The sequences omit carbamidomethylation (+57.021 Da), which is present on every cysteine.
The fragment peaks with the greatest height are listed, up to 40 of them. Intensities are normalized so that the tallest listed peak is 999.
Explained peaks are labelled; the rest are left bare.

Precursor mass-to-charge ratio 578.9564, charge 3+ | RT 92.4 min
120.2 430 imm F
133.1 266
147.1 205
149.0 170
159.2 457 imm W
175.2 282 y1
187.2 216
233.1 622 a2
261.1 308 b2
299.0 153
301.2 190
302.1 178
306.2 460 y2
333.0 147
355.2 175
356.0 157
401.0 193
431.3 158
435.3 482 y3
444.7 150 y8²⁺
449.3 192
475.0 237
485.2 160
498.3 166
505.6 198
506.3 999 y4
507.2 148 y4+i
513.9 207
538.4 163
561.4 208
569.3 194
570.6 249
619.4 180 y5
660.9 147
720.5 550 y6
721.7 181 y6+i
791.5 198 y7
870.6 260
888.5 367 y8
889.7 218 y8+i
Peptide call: IFWDVDAPATLAEMR
Chance of being right: 0.99
Runners-up: none in contention
Modifications: none
Elemental formula: C79H119N19O23S
Precursor error: +1.5 ppm
Explained intensity: 57%
Precursor neutral mass: 1733.847 Da
Order not shown by the fragments: I1-F2, W3-A7

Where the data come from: In terms of species, the sample is from Methylorubrum extorquens PA1. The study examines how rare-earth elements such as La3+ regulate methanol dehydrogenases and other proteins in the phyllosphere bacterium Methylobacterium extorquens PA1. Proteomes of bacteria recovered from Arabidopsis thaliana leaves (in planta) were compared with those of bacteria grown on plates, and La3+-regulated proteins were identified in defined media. Experimental condition: strain: PA1; material: bacterial cells. Digestion: trypsin. Mass spectrometer Orbitrap Fusion, fragmentation HCD. Fragments were measured at unit resolution, so match them within 0.5 m/z.